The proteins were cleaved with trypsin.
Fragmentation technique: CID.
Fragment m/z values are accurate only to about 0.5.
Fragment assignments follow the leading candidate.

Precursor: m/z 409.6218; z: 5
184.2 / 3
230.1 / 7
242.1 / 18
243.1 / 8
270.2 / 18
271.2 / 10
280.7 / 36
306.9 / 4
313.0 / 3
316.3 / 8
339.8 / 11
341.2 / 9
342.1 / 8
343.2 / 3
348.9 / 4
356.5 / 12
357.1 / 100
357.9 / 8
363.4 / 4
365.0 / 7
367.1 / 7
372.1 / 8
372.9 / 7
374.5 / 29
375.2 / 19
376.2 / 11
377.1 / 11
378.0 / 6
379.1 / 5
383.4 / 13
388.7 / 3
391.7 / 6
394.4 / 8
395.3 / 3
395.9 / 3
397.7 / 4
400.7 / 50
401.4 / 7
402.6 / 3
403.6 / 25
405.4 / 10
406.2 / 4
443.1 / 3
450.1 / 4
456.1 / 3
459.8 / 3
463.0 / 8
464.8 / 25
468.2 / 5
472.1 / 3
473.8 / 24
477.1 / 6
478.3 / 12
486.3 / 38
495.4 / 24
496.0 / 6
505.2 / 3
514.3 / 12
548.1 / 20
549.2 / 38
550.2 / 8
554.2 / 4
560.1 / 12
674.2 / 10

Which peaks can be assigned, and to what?
280.7 (y3²⁺), 514.3 (y7²⁺), 405.4 (b5²⁺), 473.8 (b6²⁺), 478.3 (b2-H2O), 464.8 (y6²⁺ or b6-H2O²⁺), 560.1 (y13³⁺ or y3)

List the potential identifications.
  (+229.16)-HEEAIHAVAC(+57.02)HPSK(+229.16) [0.99]

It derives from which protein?
Striatin-4 (Strn4, P58404), residues 731 to 744.

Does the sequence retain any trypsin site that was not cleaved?
None present.

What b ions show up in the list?
b5 and b6.